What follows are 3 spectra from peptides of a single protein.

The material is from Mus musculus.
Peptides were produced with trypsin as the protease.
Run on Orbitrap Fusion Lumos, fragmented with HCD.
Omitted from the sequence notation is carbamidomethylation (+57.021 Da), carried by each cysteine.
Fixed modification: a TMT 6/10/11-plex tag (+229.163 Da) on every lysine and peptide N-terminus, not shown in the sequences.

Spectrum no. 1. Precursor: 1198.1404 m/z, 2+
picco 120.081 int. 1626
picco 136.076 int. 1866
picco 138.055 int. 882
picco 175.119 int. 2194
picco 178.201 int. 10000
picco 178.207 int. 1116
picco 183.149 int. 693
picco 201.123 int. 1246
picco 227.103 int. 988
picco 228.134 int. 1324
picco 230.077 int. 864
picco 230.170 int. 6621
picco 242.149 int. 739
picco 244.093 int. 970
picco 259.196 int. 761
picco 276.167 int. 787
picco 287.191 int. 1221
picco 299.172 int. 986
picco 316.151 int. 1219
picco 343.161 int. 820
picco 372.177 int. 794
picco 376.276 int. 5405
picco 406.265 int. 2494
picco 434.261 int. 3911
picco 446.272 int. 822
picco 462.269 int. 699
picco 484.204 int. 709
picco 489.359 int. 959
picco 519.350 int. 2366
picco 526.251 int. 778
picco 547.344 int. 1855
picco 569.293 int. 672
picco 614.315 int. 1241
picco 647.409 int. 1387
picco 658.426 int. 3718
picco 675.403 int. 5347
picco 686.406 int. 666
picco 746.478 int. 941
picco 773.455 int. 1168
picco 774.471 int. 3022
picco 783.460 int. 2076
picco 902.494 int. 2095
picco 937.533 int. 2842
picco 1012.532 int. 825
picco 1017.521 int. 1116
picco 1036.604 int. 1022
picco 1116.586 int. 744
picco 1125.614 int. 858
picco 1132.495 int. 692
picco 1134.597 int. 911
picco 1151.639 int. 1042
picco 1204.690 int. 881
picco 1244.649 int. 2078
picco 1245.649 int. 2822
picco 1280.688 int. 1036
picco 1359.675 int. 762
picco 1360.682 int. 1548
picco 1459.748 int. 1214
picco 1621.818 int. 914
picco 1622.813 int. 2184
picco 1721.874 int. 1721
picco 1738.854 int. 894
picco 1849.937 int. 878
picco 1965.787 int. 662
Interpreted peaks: 175.12 y1; 276.17 y2; 446.27 y4; 658.43 y6; 773.46 y7; 902.49 y8; 1017.52 y9; 1116.59 y10; 1244.65 y11; 1359.68 y12; 1621.82 y14; 287.19 b1; 434.26 b2; 547.34 b3; 675.40 b4; 774.47 b5; 937.53 b6; 1036.60 b7; 1151.64 b8; 1622.81 b12; 614.32 y11-17^2; 1134.60 b8-17; 259.20 a1; 406.27 a2; 519.35 a3; 647.41 a4; 746.48 a5; 201.12 int(VT); 228.13 int(QV); 242.15 int(IQ); 244.09 int(DQ); 343.16 int(VDQ); 120.08 imm(F); 136.08 imm(Y); 230.17 whole tag; 1245.65 y11+i
Top hit: GFIQVYVDQVDEDIVAVTR
Confidence in the match: almost certain, 99%

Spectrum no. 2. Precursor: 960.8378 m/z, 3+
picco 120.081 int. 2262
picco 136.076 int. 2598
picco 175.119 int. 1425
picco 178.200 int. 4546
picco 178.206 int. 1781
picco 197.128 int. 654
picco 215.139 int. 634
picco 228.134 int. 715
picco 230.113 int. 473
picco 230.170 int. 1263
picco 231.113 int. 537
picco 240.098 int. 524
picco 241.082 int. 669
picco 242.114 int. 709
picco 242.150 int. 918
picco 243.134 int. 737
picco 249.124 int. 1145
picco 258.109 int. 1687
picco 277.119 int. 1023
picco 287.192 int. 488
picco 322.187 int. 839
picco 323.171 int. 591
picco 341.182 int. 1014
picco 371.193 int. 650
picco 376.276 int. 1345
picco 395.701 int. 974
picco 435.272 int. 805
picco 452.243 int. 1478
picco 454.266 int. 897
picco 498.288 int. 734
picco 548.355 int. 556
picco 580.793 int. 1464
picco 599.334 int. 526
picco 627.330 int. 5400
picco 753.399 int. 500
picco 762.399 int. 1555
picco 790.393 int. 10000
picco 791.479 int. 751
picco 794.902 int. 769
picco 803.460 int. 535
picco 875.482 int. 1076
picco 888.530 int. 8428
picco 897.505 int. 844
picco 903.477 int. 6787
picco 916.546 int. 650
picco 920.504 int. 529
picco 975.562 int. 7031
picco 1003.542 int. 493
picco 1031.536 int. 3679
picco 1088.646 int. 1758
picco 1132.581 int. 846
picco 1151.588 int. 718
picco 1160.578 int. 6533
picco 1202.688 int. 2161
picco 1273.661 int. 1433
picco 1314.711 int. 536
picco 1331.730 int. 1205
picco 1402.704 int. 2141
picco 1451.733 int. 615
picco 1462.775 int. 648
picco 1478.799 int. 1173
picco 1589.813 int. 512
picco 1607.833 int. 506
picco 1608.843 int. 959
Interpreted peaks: 175.12 y1; 322.19 y2; 435.27 y3; 548.36 y4; 791.48 y7; 888.53 y8; 975.56 y9; 1088.65 y10; 1202.69 y11; 1331.73 y12; 1478.80 y13; 1607.83 y14; 287.19 b1; 498.29 b3; 627.33 b4; 790.39 b5; 903.48 b6; 1031.54 b7; 1160.58 b8; 1273.66 b9; 1402.70 b10; 1314.71 y12-17; 599.33 a4; 762.40 a5; 875.48 a6; 1003.54 a7; 1132.58 a8; 215.14 int(EI-28); 228.13 int(NL); 230.11 int(QE-28); 240.10 int(QE-18); 242.11 int(SPG); 242.15 int(IQ); 243.13 int(EI); 249.12 int(EF-28); 258.11 int(QE); 277.12 int(EF); 341.18 int(PGSV); 371.19 int(IQE); 454.27 int(PGSVI); 120.08 imm(F); 136.08 imm(Y); 230.17 whole tag; 1608.84 y14+i
Top hit: GPNEYIQEIEFENLSPGSVIIFR
Confidence in the match: almost certain, 99%

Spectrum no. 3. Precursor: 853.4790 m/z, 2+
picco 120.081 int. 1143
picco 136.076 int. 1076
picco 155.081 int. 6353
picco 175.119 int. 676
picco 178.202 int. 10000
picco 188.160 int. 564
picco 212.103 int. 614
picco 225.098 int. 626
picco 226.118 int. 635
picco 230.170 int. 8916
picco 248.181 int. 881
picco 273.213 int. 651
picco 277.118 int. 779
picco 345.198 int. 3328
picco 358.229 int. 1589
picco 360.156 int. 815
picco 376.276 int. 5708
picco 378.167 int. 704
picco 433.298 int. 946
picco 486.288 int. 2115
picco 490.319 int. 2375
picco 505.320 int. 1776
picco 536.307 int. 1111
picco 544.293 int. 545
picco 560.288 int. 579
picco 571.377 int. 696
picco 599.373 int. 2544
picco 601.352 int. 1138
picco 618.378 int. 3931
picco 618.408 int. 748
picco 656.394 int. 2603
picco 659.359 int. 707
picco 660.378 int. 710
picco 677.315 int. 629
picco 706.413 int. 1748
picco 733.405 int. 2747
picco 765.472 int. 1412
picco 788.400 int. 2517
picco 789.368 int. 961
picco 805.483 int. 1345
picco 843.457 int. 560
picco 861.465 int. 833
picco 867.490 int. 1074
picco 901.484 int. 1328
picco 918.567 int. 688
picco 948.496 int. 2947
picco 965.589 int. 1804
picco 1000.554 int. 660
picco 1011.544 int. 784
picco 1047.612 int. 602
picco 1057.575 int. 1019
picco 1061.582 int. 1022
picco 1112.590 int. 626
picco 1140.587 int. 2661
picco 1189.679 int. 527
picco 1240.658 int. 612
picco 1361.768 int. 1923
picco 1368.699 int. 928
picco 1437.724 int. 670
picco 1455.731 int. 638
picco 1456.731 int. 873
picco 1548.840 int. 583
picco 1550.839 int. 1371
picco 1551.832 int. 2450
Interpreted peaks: 376.28 y1; 536.31 y2; 706.41 y4; 805.48 y5; 918.57 y6; 1047.61 y7; 1361.77 y11; 345.20 b1; 560.29 b4; 659.36 b5; 788.40 b6; 901.48 b7; 1000.55 b8; 1057.58 b9; 230.17 whole tag
Top hit: DGSAVEIVGLCK
Confidence in the match: almost certain, 99%
Further peaks fit a co-eluting peptide: QQLGPNSGEVESHLSFLEK [z=3] - 486.29 b2; 505.32 y2; 599.37 b3; 618.41 y3; 656.39 b4; 765.47 y4; 867.49 b6; 965.59 y6; 1011.54 b8; 1140.59 b9; 1189.68 y8; 1368.70 b11; 1455.73 b12

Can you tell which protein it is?
Glycogen debranching enzyme (Agl, F8VPN4).